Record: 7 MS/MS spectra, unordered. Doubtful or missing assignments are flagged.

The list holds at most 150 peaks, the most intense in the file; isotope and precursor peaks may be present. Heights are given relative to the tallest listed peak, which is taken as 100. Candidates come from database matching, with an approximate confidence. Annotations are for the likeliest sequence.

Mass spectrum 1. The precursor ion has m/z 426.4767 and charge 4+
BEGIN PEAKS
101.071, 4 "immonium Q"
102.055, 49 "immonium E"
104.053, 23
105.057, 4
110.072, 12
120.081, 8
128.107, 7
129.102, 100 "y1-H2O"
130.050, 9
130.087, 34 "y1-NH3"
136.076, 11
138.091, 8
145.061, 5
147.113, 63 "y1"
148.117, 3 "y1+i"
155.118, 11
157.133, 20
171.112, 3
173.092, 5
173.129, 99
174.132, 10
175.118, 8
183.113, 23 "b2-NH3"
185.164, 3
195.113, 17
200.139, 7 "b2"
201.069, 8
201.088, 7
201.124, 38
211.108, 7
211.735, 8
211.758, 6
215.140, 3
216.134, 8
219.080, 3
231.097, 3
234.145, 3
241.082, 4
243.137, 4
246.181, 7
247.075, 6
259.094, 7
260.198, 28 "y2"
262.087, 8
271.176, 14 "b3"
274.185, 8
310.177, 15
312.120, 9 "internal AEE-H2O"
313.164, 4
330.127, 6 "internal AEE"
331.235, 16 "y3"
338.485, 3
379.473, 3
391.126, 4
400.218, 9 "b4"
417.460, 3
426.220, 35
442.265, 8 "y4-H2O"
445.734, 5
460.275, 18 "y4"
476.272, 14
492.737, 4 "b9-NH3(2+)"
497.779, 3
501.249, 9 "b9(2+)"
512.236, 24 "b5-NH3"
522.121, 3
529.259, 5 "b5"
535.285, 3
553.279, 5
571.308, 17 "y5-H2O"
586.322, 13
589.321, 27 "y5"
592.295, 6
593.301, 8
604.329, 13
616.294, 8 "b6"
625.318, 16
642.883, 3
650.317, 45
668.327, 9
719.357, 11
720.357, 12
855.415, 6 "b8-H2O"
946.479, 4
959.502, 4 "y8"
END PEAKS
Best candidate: KAAEESKEQIEEALK [99%]

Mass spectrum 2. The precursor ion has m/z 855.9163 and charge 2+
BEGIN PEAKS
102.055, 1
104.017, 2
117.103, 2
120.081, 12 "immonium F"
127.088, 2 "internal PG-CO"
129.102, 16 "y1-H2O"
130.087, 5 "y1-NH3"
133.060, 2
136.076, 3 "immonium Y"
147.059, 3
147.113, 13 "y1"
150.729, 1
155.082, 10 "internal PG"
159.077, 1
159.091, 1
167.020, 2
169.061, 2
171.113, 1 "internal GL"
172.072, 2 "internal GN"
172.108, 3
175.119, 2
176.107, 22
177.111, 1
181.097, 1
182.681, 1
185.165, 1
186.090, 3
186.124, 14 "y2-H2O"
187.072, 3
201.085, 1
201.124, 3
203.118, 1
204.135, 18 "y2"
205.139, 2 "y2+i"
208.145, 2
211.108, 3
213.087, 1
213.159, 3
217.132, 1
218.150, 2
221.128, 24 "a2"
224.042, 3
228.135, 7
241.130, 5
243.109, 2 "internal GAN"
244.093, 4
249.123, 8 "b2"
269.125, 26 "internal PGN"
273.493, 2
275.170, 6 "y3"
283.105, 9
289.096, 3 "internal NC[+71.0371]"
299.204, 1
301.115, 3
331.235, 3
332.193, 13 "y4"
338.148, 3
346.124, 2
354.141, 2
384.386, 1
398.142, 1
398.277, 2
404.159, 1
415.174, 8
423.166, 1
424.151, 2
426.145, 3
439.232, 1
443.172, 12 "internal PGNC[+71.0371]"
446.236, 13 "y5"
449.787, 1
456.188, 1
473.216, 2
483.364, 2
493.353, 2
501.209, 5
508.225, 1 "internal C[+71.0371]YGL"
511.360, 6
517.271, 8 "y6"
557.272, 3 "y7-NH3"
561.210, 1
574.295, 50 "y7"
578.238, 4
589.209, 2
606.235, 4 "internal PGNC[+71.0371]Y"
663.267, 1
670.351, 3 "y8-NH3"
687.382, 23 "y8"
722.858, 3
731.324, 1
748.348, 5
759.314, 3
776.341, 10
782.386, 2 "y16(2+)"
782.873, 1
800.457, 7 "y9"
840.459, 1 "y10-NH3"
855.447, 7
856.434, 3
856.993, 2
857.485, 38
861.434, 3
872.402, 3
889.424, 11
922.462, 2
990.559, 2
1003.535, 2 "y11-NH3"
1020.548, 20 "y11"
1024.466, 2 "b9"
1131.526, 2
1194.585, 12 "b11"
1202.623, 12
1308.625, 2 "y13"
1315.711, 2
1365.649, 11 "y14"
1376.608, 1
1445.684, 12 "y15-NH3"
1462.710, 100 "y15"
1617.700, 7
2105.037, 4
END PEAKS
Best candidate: FTPGNC[+71.0371]YGLIGANGAGK [90%]

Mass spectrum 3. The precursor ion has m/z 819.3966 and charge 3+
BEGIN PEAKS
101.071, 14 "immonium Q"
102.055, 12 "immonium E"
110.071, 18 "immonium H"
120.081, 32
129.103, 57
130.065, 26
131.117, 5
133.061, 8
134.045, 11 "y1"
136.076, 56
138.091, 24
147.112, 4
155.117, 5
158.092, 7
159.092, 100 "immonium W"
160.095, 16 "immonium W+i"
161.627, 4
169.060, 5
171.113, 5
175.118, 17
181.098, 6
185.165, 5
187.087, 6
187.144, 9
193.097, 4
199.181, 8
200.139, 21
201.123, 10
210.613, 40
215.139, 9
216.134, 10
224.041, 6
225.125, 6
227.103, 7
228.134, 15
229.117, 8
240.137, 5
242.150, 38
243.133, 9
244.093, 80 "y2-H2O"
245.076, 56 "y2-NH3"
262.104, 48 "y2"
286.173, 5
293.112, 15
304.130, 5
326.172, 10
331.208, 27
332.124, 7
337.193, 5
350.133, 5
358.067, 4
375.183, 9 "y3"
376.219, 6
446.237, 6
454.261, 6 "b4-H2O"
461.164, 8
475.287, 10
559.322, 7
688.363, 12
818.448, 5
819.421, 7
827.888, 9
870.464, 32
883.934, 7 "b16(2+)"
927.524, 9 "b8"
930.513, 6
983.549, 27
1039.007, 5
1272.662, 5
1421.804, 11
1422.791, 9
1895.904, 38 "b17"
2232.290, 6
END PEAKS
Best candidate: KTLENLLDMHQTGGDIEWLQD [90%]

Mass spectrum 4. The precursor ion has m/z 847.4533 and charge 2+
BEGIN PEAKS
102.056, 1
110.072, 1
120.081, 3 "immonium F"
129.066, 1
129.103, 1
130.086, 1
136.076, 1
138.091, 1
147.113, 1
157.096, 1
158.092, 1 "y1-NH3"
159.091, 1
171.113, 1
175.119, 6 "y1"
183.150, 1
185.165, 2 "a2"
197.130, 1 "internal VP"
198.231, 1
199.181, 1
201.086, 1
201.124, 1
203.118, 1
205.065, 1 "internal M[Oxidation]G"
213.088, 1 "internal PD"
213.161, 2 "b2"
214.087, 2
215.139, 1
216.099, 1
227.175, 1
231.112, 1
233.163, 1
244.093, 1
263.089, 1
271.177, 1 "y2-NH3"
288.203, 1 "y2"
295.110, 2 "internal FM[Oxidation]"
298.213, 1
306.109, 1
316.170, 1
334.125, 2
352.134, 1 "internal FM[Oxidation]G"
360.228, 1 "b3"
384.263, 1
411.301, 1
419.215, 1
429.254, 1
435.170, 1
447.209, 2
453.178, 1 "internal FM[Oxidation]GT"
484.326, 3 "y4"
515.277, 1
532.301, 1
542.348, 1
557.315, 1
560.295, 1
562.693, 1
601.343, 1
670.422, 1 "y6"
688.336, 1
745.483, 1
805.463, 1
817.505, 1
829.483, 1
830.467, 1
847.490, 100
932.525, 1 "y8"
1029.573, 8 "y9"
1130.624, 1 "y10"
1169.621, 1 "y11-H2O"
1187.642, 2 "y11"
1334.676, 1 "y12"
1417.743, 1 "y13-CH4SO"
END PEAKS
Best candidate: IVFM[Oxidation]GTPDFSVPVLR [99%]

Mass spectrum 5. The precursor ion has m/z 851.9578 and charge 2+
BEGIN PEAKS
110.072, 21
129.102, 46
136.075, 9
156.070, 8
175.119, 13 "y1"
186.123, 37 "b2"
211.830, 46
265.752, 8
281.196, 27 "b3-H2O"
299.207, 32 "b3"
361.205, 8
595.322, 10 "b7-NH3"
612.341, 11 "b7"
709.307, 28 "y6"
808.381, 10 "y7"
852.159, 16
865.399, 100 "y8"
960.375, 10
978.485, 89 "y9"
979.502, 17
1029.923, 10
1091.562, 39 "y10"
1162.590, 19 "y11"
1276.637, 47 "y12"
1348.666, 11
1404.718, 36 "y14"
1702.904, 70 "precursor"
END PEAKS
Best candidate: GKLGANAILGVSMAC[+71.0371]AR [90%]

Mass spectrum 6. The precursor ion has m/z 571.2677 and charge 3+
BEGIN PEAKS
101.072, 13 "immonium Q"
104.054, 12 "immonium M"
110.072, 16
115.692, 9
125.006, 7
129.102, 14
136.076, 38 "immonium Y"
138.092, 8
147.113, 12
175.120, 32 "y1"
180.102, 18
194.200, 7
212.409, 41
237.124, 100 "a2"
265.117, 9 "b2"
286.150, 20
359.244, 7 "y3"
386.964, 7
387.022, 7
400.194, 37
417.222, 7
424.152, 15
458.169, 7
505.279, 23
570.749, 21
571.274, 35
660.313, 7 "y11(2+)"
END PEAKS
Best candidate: TYQM[Oxidation]DPANRMEALR [60%] / TYQMDPANRM[Oxidation]EALR [30%]
The doubt is over which residue is modified.

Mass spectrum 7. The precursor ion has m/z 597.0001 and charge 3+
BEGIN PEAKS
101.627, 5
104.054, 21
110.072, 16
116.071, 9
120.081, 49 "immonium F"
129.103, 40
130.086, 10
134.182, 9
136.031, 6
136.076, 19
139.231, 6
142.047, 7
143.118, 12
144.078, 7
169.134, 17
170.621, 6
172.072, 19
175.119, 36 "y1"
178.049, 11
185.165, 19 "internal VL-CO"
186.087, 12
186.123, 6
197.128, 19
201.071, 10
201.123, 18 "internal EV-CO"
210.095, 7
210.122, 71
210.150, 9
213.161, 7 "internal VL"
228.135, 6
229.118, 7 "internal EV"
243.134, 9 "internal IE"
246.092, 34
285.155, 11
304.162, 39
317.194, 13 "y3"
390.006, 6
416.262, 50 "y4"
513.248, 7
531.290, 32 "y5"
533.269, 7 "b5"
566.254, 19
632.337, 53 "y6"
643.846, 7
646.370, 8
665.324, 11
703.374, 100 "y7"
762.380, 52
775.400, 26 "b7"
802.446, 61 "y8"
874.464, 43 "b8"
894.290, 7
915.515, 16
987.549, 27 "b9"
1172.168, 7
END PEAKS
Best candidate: FKEGAIEVLVATDVAAR [99%]

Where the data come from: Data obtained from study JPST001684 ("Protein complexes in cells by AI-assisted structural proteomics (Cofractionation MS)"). This one is from Bacillus subtilis subsp. subtilis str. 168. The protease here was trypsin. Which instrument? Q Exactive.